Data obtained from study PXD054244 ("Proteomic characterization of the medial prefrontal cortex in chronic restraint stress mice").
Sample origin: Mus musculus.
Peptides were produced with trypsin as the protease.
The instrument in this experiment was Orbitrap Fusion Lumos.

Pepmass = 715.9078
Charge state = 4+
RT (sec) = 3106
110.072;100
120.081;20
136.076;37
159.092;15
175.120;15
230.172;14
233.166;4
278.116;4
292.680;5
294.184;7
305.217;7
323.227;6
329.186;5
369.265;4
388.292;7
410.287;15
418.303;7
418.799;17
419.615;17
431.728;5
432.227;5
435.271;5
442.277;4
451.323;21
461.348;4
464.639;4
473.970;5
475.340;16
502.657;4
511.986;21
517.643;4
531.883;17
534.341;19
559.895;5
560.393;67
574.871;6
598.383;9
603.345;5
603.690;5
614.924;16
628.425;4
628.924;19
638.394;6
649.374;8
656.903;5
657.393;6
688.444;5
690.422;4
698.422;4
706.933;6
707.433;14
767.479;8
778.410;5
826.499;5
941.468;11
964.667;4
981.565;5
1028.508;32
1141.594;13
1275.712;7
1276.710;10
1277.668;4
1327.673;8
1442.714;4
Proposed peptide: (tmtpro)-K(tmtpro)VILGHYNWLSYEDVFIR
Match confidence: high
Modified residues: a TMTpro tag on the N-terminus and a TMTpro tag on K1
Calculated monoisotopic mass: 2859.5933 Da
Bond coverage: 16 of 17
Source protein: Fatty acid CoA ligase Acsl3 (Acsl3, Q9CZW4)
Position in protein: 126-143
Neutral mass: 2859.602 Da
Order not shown by the fragments: F16-I17
Interpreted peaks: y1 175.120; y3 435.271; y4 534.341; y5 649.374; y6 778.410; y7 941.468; y8 1028.508; y9 1141.594; y10 1327.673; b1^2 369.265; b2^2 418.799; b3^2 475.340; b4^2 531.883; b5^2 560.393; b6^2 628.924; b6^3 419.615; b7^3 473.970; b8^2 767.479; b8^3 511.986; b2-NH3^2 410.287; internal YN 278.116; imm. H 110.072; imm. F 120.081; imm. Y 136.076; imm. W 159.092; tag ion 305.217